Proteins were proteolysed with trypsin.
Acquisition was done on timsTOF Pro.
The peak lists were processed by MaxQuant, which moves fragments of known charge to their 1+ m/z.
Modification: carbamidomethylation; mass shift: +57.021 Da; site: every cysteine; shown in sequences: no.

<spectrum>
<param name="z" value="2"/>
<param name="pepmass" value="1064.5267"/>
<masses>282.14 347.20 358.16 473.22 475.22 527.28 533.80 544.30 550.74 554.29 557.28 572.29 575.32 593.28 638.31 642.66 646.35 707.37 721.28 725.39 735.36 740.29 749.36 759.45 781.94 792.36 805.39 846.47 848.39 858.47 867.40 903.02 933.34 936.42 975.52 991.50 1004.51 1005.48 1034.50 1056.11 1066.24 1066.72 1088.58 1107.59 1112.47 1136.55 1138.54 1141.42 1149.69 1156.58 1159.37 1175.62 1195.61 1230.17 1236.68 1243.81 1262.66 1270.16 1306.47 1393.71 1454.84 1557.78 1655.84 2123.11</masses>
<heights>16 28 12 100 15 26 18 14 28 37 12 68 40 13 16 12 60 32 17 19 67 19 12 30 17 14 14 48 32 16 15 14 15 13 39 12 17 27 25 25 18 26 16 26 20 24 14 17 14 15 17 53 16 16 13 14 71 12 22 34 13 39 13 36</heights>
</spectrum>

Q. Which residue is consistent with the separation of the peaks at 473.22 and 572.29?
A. Delta = 99.07; match: valine (V) (residue mass 99.07).

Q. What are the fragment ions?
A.
347.20 → y3
473.22 → b4
544.30 → a5
554.29 → b5-H2O
572.29 → b5
575.32 → y5
646.35 → y6
707.37 → a6
735.36 → b6
759.45 → y7
846.47 → y8
848.39 → b7-H2O
975.52 → y9
1005.48 → y18-NH3^2
1175.62 → y11
1262.66 → y12
1393.71 → y13
1655.84 → y15

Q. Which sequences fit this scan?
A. TIEEVYMSSIESLAEVTAR
Certainty: 99%

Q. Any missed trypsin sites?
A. None were missed.